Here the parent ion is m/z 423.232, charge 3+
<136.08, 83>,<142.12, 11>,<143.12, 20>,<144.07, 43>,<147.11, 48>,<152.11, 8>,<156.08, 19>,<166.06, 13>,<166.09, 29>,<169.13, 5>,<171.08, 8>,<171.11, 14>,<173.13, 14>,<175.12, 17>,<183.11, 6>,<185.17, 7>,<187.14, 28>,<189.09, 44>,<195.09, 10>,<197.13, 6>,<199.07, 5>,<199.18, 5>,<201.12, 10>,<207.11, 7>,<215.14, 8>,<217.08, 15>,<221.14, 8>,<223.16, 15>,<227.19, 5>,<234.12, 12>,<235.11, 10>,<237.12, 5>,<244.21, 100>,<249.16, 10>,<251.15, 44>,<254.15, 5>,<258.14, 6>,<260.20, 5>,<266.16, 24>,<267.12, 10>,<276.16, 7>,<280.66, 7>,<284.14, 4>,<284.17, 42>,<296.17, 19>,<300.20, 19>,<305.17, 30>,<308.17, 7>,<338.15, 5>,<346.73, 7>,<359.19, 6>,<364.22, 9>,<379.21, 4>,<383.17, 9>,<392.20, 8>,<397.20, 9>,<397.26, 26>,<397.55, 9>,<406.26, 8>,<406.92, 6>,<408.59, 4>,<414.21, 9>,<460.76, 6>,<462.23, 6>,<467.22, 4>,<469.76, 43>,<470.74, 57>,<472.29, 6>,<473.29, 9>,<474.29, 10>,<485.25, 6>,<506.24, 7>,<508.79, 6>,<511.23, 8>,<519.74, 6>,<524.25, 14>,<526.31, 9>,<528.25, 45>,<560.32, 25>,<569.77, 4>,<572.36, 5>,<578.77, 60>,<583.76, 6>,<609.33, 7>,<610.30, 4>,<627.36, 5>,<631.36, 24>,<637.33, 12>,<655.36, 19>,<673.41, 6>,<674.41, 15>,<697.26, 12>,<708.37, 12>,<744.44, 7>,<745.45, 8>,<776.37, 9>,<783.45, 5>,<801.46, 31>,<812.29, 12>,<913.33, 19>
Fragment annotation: y1+ +K (147.11) | y2+ +H (284.17) | y3+ +L (397.26) | y4+ +Y (560.32) | y4++ (280.66) | y5+ +A (631.36) | y6+ +L (744.44) | y7+ +G (801.46) | y8++ +H (469.76) | y9++ +L (526.31) | b2+ +DT (217.08) | b4+ +LH (467.22) | b5+ +G (524.25) | b6+ +L (637.33) | b7+ +A (708.37) | y2-H2O+ (266.16) | b2-H2O+ (199.07) | b5-H2O+ (506.24) | a2+ (189.09) | a6+ (609.33) | internal-LHG (308.17) | internal-HGLA (379.21) | internal-YLH (414.21) | internal-AYLH (485.25) | Imm-Y (136.08)
Proposed peptides:
1. DTLHGLAYLHK | 99%
Modified residues: none
Molecular formula: C58H90N16O16
Calculated mass: 1266.6721 Da
Protein's organism: Entamoeba histolytica
Observed mass: 1266.674 Da

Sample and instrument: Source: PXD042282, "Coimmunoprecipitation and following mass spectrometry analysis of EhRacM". Sample source (organism): Entamoeba histolytica HM-1:IMSS. Sample conditions: strain: HM-1:IMSS; material: trophozoites; genotype: HA-EhRacM overexpression; treatment: DSP crosslinking; medium: BIS medium; extract: anti-HA co-immunoprecipitation eluate. The peptides result from digestion with trypsin. MS instrument: Orbitrap Fusion Lumos.